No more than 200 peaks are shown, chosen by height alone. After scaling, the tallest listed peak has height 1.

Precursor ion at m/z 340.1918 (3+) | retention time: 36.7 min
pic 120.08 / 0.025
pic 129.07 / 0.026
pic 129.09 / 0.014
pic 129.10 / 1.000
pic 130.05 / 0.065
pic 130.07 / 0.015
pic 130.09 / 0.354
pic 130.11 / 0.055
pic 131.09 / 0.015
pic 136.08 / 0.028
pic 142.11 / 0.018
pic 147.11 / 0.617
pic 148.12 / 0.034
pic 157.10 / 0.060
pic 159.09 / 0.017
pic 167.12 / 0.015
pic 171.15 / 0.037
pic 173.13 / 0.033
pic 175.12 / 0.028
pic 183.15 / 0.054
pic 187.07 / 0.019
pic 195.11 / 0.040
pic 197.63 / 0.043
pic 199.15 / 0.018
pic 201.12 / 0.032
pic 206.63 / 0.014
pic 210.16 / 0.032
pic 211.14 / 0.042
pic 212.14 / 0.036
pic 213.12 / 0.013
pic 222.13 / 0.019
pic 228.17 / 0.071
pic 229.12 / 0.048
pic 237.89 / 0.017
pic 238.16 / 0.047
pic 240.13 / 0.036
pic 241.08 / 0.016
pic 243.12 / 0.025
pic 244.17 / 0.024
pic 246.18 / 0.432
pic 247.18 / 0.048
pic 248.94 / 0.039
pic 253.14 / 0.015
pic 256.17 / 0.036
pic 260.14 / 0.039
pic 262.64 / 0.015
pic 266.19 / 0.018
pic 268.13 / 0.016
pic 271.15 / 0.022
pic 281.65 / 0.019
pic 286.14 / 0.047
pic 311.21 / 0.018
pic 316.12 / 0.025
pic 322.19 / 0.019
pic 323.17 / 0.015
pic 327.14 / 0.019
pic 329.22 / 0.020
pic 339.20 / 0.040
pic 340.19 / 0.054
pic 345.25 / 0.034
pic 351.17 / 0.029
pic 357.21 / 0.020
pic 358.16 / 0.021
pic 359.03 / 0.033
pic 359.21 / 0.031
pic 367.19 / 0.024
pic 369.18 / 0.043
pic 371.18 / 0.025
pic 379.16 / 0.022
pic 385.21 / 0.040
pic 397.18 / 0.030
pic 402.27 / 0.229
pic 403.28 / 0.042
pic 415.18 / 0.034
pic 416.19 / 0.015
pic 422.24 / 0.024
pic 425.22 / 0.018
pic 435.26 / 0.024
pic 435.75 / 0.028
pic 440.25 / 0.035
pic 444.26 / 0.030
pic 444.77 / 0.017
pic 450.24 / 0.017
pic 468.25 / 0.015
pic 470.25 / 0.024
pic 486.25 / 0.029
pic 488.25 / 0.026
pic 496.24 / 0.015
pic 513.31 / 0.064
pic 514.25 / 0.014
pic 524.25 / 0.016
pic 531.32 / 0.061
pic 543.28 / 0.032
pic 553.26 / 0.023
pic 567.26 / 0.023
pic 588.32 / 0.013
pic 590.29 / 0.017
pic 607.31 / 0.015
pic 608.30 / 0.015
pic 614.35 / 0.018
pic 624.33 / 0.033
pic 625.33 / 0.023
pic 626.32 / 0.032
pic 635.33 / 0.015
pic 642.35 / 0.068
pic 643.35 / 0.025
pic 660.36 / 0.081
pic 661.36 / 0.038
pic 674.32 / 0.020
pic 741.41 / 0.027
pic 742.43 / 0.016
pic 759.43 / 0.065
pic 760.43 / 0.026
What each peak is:
y1-H2O	129.10
y1-NH3	130.09
y1-NH3 iso1	131.09
y1	147.11
y1 iso1	148.12
internal GV	157.10
internal VV-CO	171.15
y3(2+)	173.13
internal EG	187.07
internal VV	199.15
internal VE-CO	201.12
y2-H2O	228.17
internal VE	229.12
b2-NH3	243.12
y2	246.18
y2 iso1	247.18
internal GVV	256.17
b2	260.14
internal EGV-H2O	268.13
internal EGV	286.14
internal KVE-H2O	339.20
prec(3+)	340.19
y3	345.25
internal KVE	357.21
internal VEE	358.16
b3	359.21
internal EGVV	385.21
y4	402.27
y4 iso1	403.28
internal VEEG	415.18
internal VEEG iso1	416.19
y8-H2O(2+)	435.26
y8-NH3(2+)	435.75
y8(2+)	444.26
y8(2+) iso1	444.77
b4-H2O	470.25
internal KVEE	486.25
b4	488.25
y5-H2O	513.31
y5	531.32
y6-H2O	642.35
y6-H2O iso1	643.35
y6	660.36
y6 iso1	661.36
b6	674.32
y7-H2O	741.41
y7	759.43
y7 iso1	760.43
Sequence: MKVEEGVVK
Assignment confidence: 99%
Precursor error: +0.7 ppm | Bonds covered: 8 of 8 | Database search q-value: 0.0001 | Source protein: 3DE-3beta-reductase (101735876, A0A1B2G267) | Position in protein: 91-99 | Organism: Bombyx mori

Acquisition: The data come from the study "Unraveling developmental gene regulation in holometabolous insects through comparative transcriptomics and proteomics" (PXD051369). Organism of origin: Bombyx mori. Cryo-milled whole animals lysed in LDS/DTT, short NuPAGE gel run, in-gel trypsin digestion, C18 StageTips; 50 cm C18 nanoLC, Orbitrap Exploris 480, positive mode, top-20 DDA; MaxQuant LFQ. Sample details: material: whole animal; time: egg, freshly laid (white); stage: egg. Proteolysis: trypsin. Recorded with HCD fragmentation (instrument: Orbitrap Exploris 480).